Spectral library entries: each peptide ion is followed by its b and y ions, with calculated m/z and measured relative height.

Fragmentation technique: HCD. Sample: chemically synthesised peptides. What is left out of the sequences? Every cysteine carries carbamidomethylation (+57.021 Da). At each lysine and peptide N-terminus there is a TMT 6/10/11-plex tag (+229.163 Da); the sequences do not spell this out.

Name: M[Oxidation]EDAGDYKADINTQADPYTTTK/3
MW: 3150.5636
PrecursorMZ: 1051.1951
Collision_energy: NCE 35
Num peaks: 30
376.2757 21 y1
377.2056 3 b1
470.2711 1 y6 2+
477.3234 18 y2
506.2482 1 b2
578.3711 21 y3
621.2751 6 b3
679.4188 22 y4
692.3123 1 b4
692.8446 2 b8 2+
728.3632 3 b9 2+
785.8766 10 b10 2+
842.4821 8 y5
864.3607 5 b6
899.4401 2 b12 2+
939.5349 100 y6
1013.9932 2 b14 2+
1049.5118 1 b15 2+
1054.5618 12 y7
1107.0253 3 b16 2+
1125.5989 9 y8
1144.6123 5 y16 2+
1253.6575 4 y9
1266.1552 3 y19 2+
1354.7052 4 y10
1388.6548 2 b21 2+
1468.7480 5 y11
1581.8322 5 y12
1696.8591 1 y13
1767.8962 1 y14

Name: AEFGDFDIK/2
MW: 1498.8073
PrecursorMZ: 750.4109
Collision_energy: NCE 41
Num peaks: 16
301.2073 63 b1
376.2757 71 y1
430.2499 90 b2
489.3598 100 y2
577.3184 22 b3
604.3867 15 y3
634.3398 15 b4
749.3668 83 b5
751.4551 26 y4
866.4821 5 y5
896.4351 9 b6
923.5035 11 y6
1011.4621 72 b7
1070.5720 8 y7
1124.5461 5 b8
1199.6146 4 y8

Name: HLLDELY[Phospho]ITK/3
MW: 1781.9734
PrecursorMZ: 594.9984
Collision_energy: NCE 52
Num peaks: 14
184.1182 4 b1 2+
240.6602 5 b2 2+
297.2023 1 b3 2+
354.7157 21 b4 2+
367.2291 100 b1
376.2757 32 y1
419.2370 2 b5 2+
477.3234 41 y2
480.3132 50 b2
590.4075 11 y3
593.3973 9 b3
708.4242 32 b4
833.4371 1 y4
837.4668 8 b5

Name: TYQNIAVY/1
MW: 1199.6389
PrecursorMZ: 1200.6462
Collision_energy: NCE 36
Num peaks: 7
331.2179 32 b1
494.2812 30 b2
622.3398 54 b3
736.3827 100 b4
849.4668 34 b5
920.5039 24 b6
1019.5723 3 b7

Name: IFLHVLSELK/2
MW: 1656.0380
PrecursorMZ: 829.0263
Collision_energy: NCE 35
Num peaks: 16
343.2543 83 b1
376.2757 100 y1
489.3598 48 y2
490.3227 46 b2
584.3686 26 y8 2+
603.4067 60 b3
618.4024 26 y3
705.4344 72 y4
740.4656 69 b4
818.5185 91 y5
839.5341 53 b5
917.5869 69 y6
952.6182 25 b6
1054.6458 69 y7
1168.6927 45 b8
1314.7983 45 y9

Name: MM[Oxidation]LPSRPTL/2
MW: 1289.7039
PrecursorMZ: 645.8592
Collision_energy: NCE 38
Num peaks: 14
132.1019 6 y1
233.1496 22 y2
330.2024 100 y3
361.2107 89 b1
481.2617 50 b6 2+
486.3035 11 y4
508.2461 39 b2
573.3355 6 y5
580.3119 11 b8 2+
621.3301 61 b3
670.3882 89 y6
783.4723 39 y7
805.4150 11 b5
930.5077 11 y8

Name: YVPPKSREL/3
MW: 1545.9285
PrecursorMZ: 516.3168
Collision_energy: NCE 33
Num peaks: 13
132.1019 11 y1
261.1445 2 y2
393.2336 31 b1
479.7978 4 y6 2+
492.3019 80 b2
504.2776 5 y4
522.3363 56 b5 2+
528.3242 100 y7 2+
565.8524 18 b6 2+
577.8584 35 y8 2+
686.4075 9 b4
958.5883 4 y6
1055.6411 11 y7

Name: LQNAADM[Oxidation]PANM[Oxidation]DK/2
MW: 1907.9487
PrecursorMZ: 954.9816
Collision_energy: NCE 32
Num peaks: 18
343.2543 27 b1
376.2757 75 y1
471.3128 25 b2
491.3027 11 y2
585.3558 18 b3
638.3381 5 y3
656.3929 23 b4
727.4300 16 b5
752.3810 7 y4
842.4570 100 b6
920.4709 23 y6
989.4924 18 b7
1067.5062 9 y7
1157.5823 2 b9
1182.5332 5 y8
1253.5703 2 y9
1271.6251 2 b10
1533.6875 5 b12

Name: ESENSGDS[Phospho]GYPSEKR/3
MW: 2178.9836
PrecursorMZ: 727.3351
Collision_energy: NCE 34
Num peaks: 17
175.1190 27 y1
266.6920 39 y2 2+
331.2133 8 y3 2+
359.2128 18 b1
423.2558 90 y5 2+
446.2448 7 b2
504.7874 11 y6 2+
532.3768 4 y2
533.2982 100 y7 2+
575.2874 12 b3
616.7973 22 y8 2+
689.3303 70 b4
776.3624 8 b5
833.3839 7 b6
845.5042 17 y5
948.4108 26 b7
1335.4939 4 b10

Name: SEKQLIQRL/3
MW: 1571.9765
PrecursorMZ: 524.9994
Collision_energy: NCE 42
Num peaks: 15
132.1019 6 y1
288.2030 9 y2
317.2022 11 b1
402.2550 43 b3 2+
416.2616 14 y3
446.2448 14 b2
466.2843 100 b4 2+
522.8263 100 b5 2+
529.3456 14 y4
564.3767 9 y7 2+
579.3683 37 b6 2+
628.8980 3 y8 2+
642.4297 9 y5
643.3976 29 b7 2+
770.4883 6 y6